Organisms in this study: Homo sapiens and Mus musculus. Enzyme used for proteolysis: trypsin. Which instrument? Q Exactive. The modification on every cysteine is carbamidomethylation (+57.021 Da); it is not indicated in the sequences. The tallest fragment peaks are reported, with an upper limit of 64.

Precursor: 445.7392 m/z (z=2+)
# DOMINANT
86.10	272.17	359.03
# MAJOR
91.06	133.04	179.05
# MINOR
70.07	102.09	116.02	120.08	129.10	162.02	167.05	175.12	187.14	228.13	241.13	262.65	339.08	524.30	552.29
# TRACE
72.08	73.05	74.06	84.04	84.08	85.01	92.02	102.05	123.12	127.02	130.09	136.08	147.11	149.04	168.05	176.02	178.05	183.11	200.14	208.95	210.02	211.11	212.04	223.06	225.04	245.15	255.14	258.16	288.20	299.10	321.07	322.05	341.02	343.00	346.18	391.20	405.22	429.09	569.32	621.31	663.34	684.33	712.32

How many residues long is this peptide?
7 residues long.

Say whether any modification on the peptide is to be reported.
No.

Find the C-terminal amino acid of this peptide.
R (arginine).

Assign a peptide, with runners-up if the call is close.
{"LNYLDPR": "fairly high, 90%"}

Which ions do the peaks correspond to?
immonium P 70.07
immonium L/I 86.10
immonium Y 136.08
y1+ 175.12
a2+ 200.14
b2-NH3+ 211.11
b2+ 228.13
y2-NH3+ 255.14
y2+ 272.17
b3+ 391.20
y5+ 663.34